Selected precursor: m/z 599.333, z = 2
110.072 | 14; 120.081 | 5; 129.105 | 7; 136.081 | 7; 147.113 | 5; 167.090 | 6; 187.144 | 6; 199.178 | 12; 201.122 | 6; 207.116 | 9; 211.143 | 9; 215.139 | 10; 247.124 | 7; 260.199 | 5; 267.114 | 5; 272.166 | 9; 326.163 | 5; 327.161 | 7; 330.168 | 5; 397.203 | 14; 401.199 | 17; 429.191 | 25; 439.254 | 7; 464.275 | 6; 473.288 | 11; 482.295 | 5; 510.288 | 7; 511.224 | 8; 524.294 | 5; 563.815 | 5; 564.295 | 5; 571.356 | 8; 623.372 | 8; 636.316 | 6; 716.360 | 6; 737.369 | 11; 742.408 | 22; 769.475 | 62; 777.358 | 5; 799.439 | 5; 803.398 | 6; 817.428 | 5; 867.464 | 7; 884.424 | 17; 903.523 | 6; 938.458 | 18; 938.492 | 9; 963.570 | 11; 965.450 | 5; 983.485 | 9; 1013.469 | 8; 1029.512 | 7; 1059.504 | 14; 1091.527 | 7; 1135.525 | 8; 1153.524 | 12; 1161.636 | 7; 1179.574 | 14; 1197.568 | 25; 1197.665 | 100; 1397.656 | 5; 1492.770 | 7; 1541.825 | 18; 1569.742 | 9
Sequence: AYGHPLIDAIK (prob. 0.98)
Formula: C56H88N14O15; Monoisotopic mass: 1196.6554 Da; Share of listed intensity explained: 40%; Backbone bonds with an ion: 5 of 10; Source protein: Annexin (TASK_LOCUS9043, A0A0R3WE21); Position in protein: 273-283; Order not fixed by the main ion series: G3-H4, P5-A9
Interpreted peaks:
mz,ion
1197.67,prec
769.48,y7
429.19,b4
938.46,b9
110.07,imm H
963.57,y9
473.29,y9-H2O(2+)
207.12,a2
623.37,internal PLIDAI
439.25,internal PLID
510.29,internal PLIDA
260.20,y2
147.11,y1
563.82,y10(2+)

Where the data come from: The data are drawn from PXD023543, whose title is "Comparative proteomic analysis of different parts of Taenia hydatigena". The sample material stems from Taenia hydatigena. Protease: trypsin. The peptides were measured on TripleTOF 5600.